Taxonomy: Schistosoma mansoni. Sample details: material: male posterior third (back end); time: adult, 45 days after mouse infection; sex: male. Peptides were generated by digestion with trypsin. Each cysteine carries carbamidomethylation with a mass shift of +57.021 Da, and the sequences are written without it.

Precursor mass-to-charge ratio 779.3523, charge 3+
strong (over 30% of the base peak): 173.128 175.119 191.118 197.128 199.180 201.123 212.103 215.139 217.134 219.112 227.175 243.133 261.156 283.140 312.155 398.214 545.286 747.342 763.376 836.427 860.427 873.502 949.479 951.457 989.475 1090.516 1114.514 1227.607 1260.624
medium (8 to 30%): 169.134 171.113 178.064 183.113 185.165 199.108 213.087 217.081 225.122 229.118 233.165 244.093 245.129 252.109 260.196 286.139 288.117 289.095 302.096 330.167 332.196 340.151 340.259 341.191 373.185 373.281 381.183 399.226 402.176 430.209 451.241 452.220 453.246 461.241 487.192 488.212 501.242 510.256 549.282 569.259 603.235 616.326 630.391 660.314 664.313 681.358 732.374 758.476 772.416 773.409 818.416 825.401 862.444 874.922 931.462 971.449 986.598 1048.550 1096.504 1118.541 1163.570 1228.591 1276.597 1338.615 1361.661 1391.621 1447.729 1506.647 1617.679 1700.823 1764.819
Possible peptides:
  ISEAGPFQDDWTEISDFHNK, 0.99
Calculated monoisotopic mass: 2335.0393 Da | Precursor mass error: -1.8 ppm | Intensity explained: 25% | Source protein: 26S proteasome non-ATPase regulatory subunit 13 (C4QP66) | Position in protein: 20-39 | Taxon: Schistosoma mansoni | Observed mass: 2335.035 Da | Order not shown by the fragments: I1-S2, A4-Q8, N19-K20
Annotation:
261.156: y2
398.214: y3
545.286: y4
660.314: y5
747.342: y6
860.427: y7
989.475: y8
1090.516: y9
1276.597: y10
1391.621: y11
1506.647: y12
201.123: b2
330.167: b3
971.449: y8-H2O
1617.679: y13-NH3
183.113: b2-H2O
312.155: b3-H2O
173.128: a2
288.117: int(SEA)
373.185: int(PFQ)
430.209: int(GPFQ)
487.192: int(SDFH)
488.212: int(PFQD)
Looks chimeric with: PNAIGIDLGTTYSCVGVFQHGK, 3+, precursor 778.72. Ions: b2 212.103, b3 283.140, y3 341.191, b5 453.246, b7 681.358, y7 772.416, y10 1118.541